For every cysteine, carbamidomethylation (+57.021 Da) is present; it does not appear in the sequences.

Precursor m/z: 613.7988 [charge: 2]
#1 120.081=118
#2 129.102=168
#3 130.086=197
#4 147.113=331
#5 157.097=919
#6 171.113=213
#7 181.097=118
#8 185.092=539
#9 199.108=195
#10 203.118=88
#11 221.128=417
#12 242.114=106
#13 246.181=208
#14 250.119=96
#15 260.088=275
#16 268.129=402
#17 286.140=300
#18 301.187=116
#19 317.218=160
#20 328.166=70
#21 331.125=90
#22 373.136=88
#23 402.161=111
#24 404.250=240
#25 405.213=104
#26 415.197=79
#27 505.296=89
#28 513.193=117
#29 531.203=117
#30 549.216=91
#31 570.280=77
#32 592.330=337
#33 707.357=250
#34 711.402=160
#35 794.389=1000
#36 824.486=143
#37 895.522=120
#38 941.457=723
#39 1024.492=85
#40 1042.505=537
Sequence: SPTFSDSTSAVK
Certainty: very strong, 99%
PTMs: none | Elemental formula: C52H83N13O21 | Calculated monoisotopic mass: 1225.5826 Da | Precursor error: +0.3 ppm | Intensity explained: 76% | Backbone bonds with an ion: 11 of 11
Ion assignments: y8 794.389, a2 157.097, y9 941.457, b2 185.092, y10 1042.505, b3-H2O 268.129, y6 592.330, y1 147.113, b3 286.140, y7 707.357, y4 404.250, AV internal 171.113, y2 246.181, y1-NH3 130.086, PT internal 199.108, y1-H2O 129.102, y3 317.218, immonium F 120.081, PT-H2O internal 181.097, y5 505.296, y10-H2O 1024.492, b4-H2O 415.197, y11 2+ 570.280

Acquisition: Sample species: Homo sapiens. Conditions of this sample: clinical group: histologically normal; time: fetal; material: brain; extract: basic reversed-phase peptide fractionation; method: basic reversed-phase fractionation, LTQ Orbitrap Elite; fraction: 12. Precursors were fragmented using HCD.